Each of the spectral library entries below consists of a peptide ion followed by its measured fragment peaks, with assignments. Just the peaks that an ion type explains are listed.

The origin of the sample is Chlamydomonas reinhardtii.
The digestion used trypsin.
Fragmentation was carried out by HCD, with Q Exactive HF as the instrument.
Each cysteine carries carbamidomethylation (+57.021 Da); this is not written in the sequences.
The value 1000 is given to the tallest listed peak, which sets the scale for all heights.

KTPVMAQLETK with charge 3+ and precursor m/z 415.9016
<peaks>
101.071 [200] <Imm-Q>
104.053 [1000] <Imm-M>
129.102 [502] <y1-H2O>
130.086 [168] <y1-NH3>
147.113 [291] <y1>
212.139 [87] <b2-H2O>
230.150 [171] <b2>
248.160 [594] <y2>
298.174 [118] <internal TPV>
327.202 [89] <b3>
328.167 [203] <internal PVM>
359.192 [266] <y3-H2O>
377.201 [122] <y3>
399.208 [98] <internal PVMA>
408.260 [193] <b4-H2O>
426.270 [381] <b4>
490.287 [253] <y4>
539.304 [141] <b5-H2O>
601.321 [174] <y5-NH3>
618.341 [84] <y5>
689.383 [198] <y6>
</peaks>
Certainty: 99%

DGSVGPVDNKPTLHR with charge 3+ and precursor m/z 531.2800
<peaks>
127.087 [188] <internal GP-CO>
145.061 [162] <a2>
155.081 [312] <internal GP>
159.113 [176] <internal SV-CO>
169.134 [221] <internal PV-CO>
173.056 [361] <b2>
175.119 [341] <y1>
187.107 [48] <internal SV>
197.128 [75] <internal PV>
226.154 [78] <internal KP>
232.093 [165] <a3>
242.077 [464] <b3-H2O>
243.146 [49] <internal NK>
254.150 [77] <internal VGP>
260.088 [391] <b3>
312.154 [87] <internal PVD>
312.186 [107] <y5²⁺>
341.145 [125] <b4-H2O>
369.178 [119] <internal GPVD>
425.261 [54] <y3>
433.252 [83] <y7²⁺>
490.767 [144] <y8²⁺>
526.307 [69] <y4>
540.297 [69] <y9²⁺>
580.318 [73] <y10-NH3²⁺>
588.828 [272] <y10²⁺>
606.338 [36] <y5-NH3>
608.334 [66] <y11-H2O²⁺>
608.828 [127] <y11-NH3²⁺>
617.339 [545] <y11²⁺>
623.362 [1000] <y5>
666.873 [65] <y12²⁺>
667.374 [78] <y12²⁺ 13C>
751.458 [128] <y6>
865.498 [183] <y7>
963.502 [54] <y8-NH3>
980.526 [248] <y8>
1079.590 [90] <y9>
</peaks>
Certainty: 99%

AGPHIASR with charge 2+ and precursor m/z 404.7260
<peaks>
101.071 [523] <a2>
110.072 [797] <Imm-H>
112.087 [130] <Imm-R-NH3>
127.087 [329] <internal GP-CO>
129.066 [351] <b2>
155.081 [190] <internal GP>
158.092 [208] <y1-NH3>
175.119 [759] <y1>
207.124 [112] <internal PH-CO>
208.108 [95] <b3-H2O>
223.156 [111] <internal HI-CO>
226.118 [100] <b3>
235.119 [398] <internal PH>
251.150 [143] <internal HI>
262.151 [133] <y2>
292.139 [168] <internal GPH>
292.169 [915] <y5²⁺>
322.187 [199] <internal HIA>
333.188 [575] <y3>
335.182 [224] <a4>
340.695 [534] <y6²⁺>
363.178 [109] <b4>
369.207 [531] <y7²⁺>
446.272 [1000] <y4>
583.333 [559] <y5>
</peaks>
Certainty: 99%

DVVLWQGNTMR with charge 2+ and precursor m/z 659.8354
<peaks>
101.072 [202] <Imm-Q>
159.092 [366] <Imm-W>
175.119 [313] <y1>
187.109 [483] <a2>
215.103 [1000] <b2>
314.172 [630] <b3>
578.272 [255] <y5>
689.303 [114] <y6-NH3>
706.324 [389] <y6>
892.408 [538] <y7>
</peaks>
Certainty: 99%

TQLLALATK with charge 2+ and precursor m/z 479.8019
<peaks>
101.072 [103] <Imm-Q>
129.102 [499] <y1-H2O>
130.087 [129] <y1-NH3>
147.113 [272] <y1>
212.103 [163] <b2-H2O>
230.114 [1000] <b2>
248.161 [258] <y2>
319.197 [311] <y3>
343.198 [130] <b3>
420.271 [125] <y8-H2O²⁺>
432.280 [221] <y4>
503.323 [318] <y5>
616.403 [323] <y6>
729.489 [461] <y7>
</peaks>
Certainty: 99%

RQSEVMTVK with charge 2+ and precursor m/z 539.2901
<peaks>
104.053 [311] <Imm-M>
129.102 [787] <y1-H2O>
130.086 [586] <y1-NH3>
147.113 [1000] <y1>
246.181 [263] <y2>
347.229 [96] <y3>
407.697 [114] <b7-H2O²⁺>
416.704 [123] <b7²⁺>
501.242 [222] <b4>
530.285 [140] <parent-H2O²⁺>
530.780 [69] <parent-NH3²⁺>
600.310 [439] <b5>
703.358 [143] <a6>
731.351 [346] <b6>
804.405 [175] <a7>
814.386 [293] <b7-H2O>
832.399 [429] <b7>
903.468 [314] <y8-H2O>
931.474 [170] <b8>
</peaks>
Certainty: 99%